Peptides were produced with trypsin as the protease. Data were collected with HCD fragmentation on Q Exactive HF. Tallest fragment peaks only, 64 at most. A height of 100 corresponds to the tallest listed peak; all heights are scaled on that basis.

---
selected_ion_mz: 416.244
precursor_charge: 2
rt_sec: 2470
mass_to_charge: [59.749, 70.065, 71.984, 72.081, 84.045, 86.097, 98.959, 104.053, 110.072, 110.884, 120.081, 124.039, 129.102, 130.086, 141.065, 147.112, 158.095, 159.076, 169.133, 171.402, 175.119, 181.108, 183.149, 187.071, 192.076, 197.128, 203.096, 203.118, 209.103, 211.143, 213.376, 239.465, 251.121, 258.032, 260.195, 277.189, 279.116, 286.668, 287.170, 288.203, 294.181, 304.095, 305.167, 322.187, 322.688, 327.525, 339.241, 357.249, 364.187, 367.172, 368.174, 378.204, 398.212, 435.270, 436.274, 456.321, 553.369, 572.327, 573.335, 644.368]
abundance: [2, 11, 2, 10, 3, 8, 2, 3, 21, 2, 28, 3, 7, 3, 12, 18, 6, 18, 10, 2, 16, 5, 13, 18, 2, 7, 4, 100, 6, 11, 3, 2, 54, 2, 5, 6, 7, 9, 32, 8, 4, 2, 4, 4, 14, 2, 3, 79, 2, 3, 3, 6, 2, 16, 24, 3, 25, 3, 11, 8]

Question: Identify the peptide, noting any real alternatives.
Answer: FMPVPIK, probability 99%

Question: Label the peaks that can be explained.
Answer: 147.112 (y1 +K), 260.195 (y2 +I), 357.249 (y3 +P), 456.321 (y4 +V), 553.369 (y5 +P), 277.189 (y5 2+), 279.116 (b2 +FM), 129.102 (y1-H2O), 130.086 (y1-NH3), 339.241 (y3-H2O), 251.121 (a2), 294.181 (int PVP), 70.065 (immonium P), 72.081 (immonium V), 86.097 (immonium L/I), 104.053 (immonium M), 120.081 (immonium F)